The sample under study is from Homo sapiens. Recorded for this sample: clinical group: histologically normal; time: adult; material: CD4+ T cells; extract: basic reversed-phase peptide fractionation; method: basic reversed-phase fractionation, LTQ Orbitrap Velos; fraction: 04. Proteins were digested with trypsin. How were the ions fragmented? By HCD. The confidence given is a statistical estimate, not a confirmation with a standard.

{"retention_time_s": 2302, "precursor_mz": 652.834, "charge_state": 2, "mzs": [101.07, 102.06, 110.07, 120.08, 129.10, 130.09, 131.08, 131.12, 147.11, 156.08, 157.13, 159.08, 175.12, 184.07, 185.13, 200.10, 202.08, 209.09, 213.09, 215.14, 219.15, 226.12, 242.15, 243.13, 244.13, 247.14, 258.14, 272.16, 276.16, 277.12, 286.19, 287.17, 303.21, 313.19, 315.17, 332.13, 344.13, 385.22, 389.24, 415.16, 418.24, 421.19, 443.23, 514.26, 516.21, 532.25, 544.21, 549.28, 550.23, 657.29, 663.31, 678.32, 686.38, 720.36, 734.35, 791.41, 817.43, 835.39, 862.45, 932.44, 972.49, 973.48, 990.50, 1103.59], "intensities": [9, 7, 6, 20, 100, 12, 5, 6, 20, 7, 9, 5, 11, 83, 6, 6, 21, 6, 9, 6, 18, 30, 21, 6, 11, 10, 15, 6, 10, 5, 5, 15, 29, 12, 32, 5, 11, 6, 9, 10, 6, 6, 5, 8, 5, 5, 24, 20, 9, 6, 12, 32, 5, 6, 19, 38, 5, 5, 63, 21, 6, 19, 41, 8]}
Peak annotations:
101.07 → imm. Q
102.06 → imm. E
129.10 → y1-H2O
130.09 → y1-NH3
147.11 → y1
157.13 → int AL-CO
184.07 → b2-H2O
185.13 → int AL
200.10 → int QA
202.08 → b2
215.14 → int LE-CO
242.15 → int LQ
243.13 → int LE
286.19 → y2-NH3
287.17 → a3
303.21 → y2
313.19 → int ALQ
315.17 → b3
418.24 → y3
443.23 → b4
514.26 → b5
532.25 → y4-NH3
549.28 → y4
678.32 → y5
791.41 → y6
862.45 → y7
972.49 → y8-H2O
973.48 → y8-NH3
990.50 → y8
1103.59 → y9
First choice: [Carbamyl]-SALQALEMDRK (99%)
PTMs: carbamylation on the N-terminus
Molecular formula: C53H93N17O19S
Calculated monoisotopic mass: 1303.6554 Da
Bonds covered: 9 of 10
Neutral mass: 1303.653 Da
Residues the ladder does not order: S1-A2